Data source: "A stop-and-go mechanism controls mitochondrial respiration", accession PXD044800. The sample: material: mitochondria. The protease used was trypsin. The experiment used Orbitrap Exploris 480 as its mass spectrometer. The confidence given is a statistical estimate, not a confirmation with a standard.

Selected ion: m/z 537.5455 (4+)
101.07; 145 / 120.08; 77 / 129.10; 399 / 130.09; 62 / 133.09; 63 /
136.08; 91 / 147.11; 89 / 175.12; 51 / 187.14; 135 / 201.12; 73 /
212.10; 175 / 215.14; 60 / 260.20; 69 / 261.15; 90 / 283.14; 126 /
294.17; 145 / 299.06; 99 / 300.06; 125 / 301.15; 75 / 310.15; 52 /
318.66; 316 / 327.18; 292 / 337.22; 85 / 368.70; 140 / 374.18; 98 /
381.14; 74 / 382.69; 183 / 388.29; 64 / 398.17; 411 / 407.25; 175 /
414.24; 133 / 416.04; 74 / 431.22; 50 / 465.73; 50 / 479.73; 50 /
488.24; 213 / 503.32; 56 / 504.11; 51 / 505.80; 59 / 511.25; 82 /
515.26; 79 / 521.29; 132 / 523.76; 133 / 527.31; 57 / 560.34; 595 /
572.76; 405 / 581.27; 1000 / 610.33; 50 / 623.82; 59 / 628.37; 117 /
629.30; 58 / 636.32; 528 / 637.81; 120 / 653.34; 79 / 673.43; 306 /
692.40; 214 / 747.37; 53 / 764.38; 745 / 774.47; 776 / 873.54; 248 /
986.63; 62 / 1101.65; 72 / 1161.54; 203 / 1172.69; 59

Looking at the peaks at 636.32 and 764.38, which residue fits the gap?
The distance between the peaks is 128.06, which fits the residue mass of glutamine (Q), 128.06.

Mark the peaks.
[(147.11, "y1 +K"), (260.20, "y2 +I"), (388.29, "y3 +K"), (503.32, "y4 +D"), (560.34, "y5 +G"), (673.43, "y6 +I"), (337.22, "y6^2+"), (774.47, "y7 +T"), (873.54, "y8 +V"), (986.63, "y9 +I"), (1101.65, "y10 +D"), (1172.69, "y11 +A"), (692.40, "y13^2+ +PN"), (294.17, "b2 +RH"), (407.25, "b3 +L"), (521.29, "b4 +N"), (261.15, "b4^2+"), (636.32, "b5 +D"), (318.66, "b5^2+"), (764.38, "b6 +Q"), (382.69, "b6^2+"), (431.22, "b7^2+ +P"), (488.24, "b8^2+ +N"), (523.76, "b9^2+ +A"), (1161.54, "b10 +D"), (581.27, "b10^2+"), (637.81, "b11^2+ +I"), (129.10, "y1-H2O"), (130.09, "y1-NH3"), (310.15, "b5-NH3^2+"), (374.18, "b6-NH3^2+"), (479.73, "b8-NH3^2+"), (572.76, "b10-NH3^2+"), (629.30, "b11-NH3^2+"), (187.14, "TI-CO internal"), (201.12, "VT internal"), (212.10, "PN internal"), (215.14, "TI internal"), (283.14, "PNA internal"), (301.15, "GDK internal"), (398.17, "PNAD internal"), (414.24, "IGDK internal"), (511.25, "PNADI internal"), (101.07, "imm(Q)")]

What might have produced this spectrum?
RHLNDQPNADIVTIGDKIK
Posterior probability: 0.99

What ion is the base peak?
The ion at m/z 581.27 is b10^2+, corresponding to the first 10 residues (RHLNDQPNAD), charge 2+.

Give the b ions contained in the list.
b2, b3, b4, b5, b6, b7, b8, b9, b10 and b11.